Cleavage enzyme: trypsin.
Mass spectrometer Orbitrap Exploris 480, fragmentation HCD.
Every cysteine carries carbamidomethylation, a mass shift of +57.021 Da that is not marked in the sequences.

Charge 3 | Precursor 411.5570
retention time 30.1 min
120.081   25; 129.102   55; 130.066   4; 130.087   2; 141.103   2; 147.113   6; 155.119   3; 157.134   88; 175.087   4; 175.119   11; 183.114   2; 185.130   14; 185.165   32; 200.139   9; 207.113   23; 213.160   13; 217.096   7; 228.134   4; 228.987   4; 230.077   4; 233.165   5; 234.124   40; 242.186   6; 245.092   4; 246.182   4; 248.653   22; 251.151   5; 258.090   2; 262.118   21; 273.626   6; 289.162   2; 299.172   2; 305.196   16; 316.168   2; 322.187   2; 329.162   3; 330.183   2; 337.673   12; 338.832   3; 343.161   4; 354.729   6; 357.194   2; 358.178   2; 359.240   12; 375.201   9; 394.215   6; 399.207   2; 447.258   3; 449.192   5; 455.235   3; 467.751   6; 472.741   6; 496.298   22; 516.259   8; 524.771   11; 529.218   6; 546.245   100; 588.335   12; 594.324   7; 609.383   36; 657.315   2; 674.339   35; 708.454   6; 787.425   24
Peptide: AINFLKPCNR 0.99
Modifications: only the fixed ones | Backbone bonds with an ion: 8 of 9 | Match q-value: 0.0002
Peak assignments: [(120.081, "immonium F"), (157.134, "a2"), (175.119, "y1"), (185.130, "b2"), (200.139, "IN-CO internal"), (228.134, "IN internal"), (234.124, "NF-CO internal"), (242.186, "LK internal"), (258.090, "PC internal"), (262.118, "NF internal"), (273.626, "y4++"), (289.162, "y2"), (299.172, "b3"), (329.162, "y5-NH3++"), (337.673, "y5++"), (375.201, "INF internal"), (394.215, "y6++"), (449.192, "y3"), (467.751, "y7++"), (516.259, "y8-NH3++"), (524.771, "y8++"), (529.218, "y4-NH3"), (546.245, "y4"), (657.315, "y5-NH3"), (674.339, "y5"), (787.425, "y6")]